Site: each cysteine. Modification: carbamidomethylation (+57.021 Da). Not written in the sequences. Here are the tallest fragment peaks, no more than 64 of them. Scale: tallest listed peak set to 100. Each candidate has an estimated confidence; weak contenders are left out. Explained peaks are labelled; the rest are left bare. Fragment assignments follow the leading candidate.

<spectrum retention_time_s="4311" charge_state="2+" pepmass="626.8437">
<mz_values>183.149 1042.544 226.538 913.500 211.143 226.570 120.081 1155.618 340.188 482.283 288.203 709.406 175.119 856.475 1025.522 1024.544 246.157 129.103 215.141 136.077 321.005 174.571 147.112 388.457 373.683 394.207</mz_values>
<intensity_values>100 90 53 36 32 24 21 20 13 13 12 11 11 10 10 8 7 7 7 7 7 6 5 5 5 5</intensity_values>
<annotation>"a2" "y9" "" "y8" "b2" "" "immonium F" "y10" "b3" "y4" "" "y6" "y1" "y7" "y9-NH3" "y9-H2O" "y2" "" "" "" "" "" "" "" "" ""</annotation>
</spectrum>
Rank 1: PLEGFNLHVAR, tentative / PIEGFNLHVAR, tentative
Observed mass: 1251.673 Da

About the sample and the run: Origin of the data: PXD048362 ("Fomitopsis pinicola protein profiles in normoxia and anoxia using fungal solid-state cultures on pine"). Sample origin: Fomitopsis pinicola. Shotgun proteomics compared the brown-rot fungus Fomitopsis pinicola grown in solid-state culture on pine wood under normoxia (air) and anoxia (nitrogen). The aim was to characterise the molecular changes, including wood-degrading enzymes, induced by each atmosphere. The proteins had been digested by trypsin. Spectra from Orbitrap Exploris 480.